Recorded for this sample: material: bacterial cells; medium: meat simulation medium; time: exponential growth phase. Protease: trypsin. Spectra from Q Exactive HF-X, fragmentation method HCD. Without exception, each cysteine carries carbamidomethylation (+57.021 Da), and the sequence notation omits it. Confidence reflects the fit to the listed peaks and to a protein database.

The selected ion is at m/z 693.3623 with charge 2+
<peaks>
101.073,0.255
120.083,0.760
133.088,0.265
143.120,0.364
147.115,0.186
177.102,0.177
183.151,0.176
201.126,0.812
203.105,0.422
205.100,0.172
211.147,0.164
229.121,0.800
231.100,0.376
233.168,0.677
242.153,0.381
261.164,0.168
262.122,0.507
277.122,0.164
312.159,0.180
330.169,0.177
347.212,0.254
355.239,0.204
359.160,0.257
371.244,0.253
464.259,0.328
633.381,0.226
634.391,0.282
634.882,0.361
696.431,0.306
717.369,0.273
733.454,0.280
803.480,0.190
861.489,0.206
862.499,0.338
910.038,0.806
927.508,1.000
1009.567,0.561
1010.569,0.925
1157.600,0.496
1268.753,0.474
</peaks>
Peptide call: VETEPIFEFFK
Assignment confidence: near certain
Modified residues: none | Chemical formula: C68H96N12O19 | Monoisotopic mass: 1384.6915 Da | Precursor error: +13.4 ppm | Matched intensity: 33% | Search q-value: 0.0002 | From protein: Aspartokinase (dapG, A0AAW9K5G3) | Residues: 121-131 | Taxon: Carnobacterium maltaromaticum | Order taken from the database: V1-E2, P5-I6, F7-F10
Peak labels:
<peaks>
101.073,0.255 = unassigned
120.083,0.760 = imm F
133.088,0.265 = unassigned
143.120,0.364 = unassigned
147.115,0.186 = y1
177.102,0.177 = unassigned
183.151,0.176 = unassigned
201.126,0.812 = a2
203.105,0.422 = unassigned
205.100,0.172 = unassigned
211.147,0.164 = unassigned
229.121,0.800 = b2
231.100,0.376 = unassigned
233.168,0.677 = unassigned
242.153,0.381 = unassigned
261.164,0.168 = unassigned
262.122,0.507 = unassigned
277.122,0.164 = unassigned
312.159,0.180 = b3-H2O
330.169,0.177 = b3
347.212,0.254 = unassigned
355.239,0.204 = unassigned
359.160,0.257 = unassigned
371.244,0.253 = unassigned
464.259,0.328 = y7++
633.381,0.226 = unassigned
634.391,0.282 = unassigned
634.882,0.361 = unassigned
696.431,0.306 = unassigned
717.369,0.273 = y5
733.454,0.280 = unassigned
803.480,0.190 = unassigned
861.489,0.206 = unassigned
862.499,0.338 = unassigned
910.038,0.806 = unassigned
927.508,1.000 = y7
1009.567,0.561 = unassigned
1010.569,0.925 = unassigned
1157.600,0.496 = y9
1268.753,0.474 = unassigned
</peaks>